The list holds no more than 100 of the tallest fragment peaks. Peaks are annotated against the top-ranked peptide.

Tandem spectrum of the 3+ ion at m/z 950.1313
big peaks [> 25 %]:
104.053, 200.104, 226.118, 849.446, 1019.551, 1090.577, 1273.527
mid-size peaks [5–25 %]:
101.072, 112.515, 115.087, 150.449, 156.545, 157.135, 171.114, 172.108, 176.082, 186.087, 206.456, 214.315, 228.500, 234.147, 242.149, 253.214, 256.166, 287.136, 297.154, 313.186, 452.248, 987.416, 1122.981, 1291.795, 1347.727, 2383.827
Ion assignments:
101.072	a1
104.053	imm(M)
171.114	internal VA
172.108	a2
186.087	internal GQ
200.104	b2
226.118	internal PQ
234.147	y2
242.149	internal VAA
256.166	internal AAL
287.136	internal QTG
297.154	internal PQA
313.186	b3
452.248	y4
849.446	y8
987.416	b9
1019.551	y10
1090.577	y11
1273.527	b12
Putative peptide: QAIDDDSNQTGQMVAALAGLPQATFASK
Match confidence: probable
Alternatives: n/a
Modified residues: none; Formula: C120H194N34O44S; Precursor mass error: +0.4 ppm; Explained intensity: 75%; Observed mass: 2847.372 Da; Order not shown by the fragments: Q1-A2, D4-Q9, T10-Q12, M13-L17, G19-L20, P21-T24, F25-A26, S27-K28

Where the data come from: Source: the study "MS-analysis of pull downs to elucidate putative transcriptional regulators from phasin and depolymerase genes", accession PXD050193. Derived from Cupriavidus necator H16. The sample: strain: Re2058/pCB113 (derived from H16); material: promoter pull-down eluate from crude protein extract; medium: mineral salts medium with canola oil and urea; treatment: promoter DNA pull-down. Proteins were subjected to digestion with trypsin. Note that the instrument was Q Exactive HF. Fragment m/z values are singly charged equivalents where a charge could be assigned, and as recorded otherwise.